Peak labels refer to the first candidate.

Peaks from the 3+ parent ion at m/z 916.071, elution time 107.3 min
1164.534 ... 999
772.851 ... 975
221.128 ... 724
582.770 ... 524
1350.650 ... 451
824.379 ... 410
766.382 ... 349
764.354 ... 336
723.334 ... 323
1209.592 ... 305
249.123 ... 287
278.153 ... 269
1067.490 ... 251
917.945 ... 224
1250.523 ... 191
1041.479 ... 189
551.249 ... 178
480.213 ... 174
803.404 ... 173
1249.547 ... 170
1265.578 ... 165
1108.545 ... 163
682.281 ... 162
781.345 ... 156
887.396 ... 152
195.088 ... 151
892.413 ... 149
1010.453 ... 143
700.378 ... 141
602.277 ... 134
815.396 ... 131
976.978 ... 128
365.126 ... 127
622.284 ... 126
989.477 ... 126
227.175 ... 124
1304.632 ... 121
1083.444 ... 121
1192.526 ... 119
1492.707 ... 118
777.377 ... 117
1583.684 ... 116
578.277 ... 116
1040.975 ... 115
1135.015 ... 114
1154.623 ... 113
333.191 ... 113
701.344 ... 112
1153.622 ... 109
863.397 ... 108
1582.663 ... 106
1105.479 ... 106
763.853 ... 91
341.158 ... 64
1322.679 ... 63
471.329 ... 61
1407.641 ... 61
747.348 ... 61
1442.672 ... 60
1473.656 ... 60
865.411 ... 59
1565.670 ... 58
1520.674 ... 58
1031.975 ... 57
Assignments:
278.153  y2+
480.213  y4+
551.249  y5+
622.284  y6+
723.334  y7+
824.379  y8+
1010.453  y9+
1067.490  y10+
1164.534  y11+
582.770  y11++
1265.578  y12+
1040.975  y19++
1135.015  y21++
1192.526  y22++
1249.547  y23++
249.123  b2+
1582.663  b14+
1031.975  y19-H2O++
221.128  a2+
341.158  internal-PGW
1041.479  y19++ M+1
Top candidate: TFNDGMSEVKDEQTPGWTTAASDMK - confident
Modified residues: none; Explained intensity: 45%; Source protein: Zinc finger and BTB domain-containing protein 14 (ZBTB14, O43829); Species: Homo sapiens; Neutral mass: 2745.191 Da

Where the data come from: Sample from Homo sapiens. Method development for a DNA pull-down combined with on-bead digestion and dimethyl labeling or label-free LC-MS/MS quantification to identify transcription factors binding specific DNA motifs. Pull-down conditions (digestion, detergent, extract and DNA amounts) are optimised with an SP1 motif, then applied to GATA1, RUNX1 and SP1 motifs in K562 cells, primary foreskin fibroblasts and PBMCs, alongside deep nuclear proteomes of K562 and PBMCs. Sample details: material: peripheral blood mononuclear cell nuclear extract; treatment: none (nuclear proteome); extract: nuclear extract, FASP digest; method: label-free, SAX fractionation; fraction: SAX pH 3. The fragments were produced by HCD.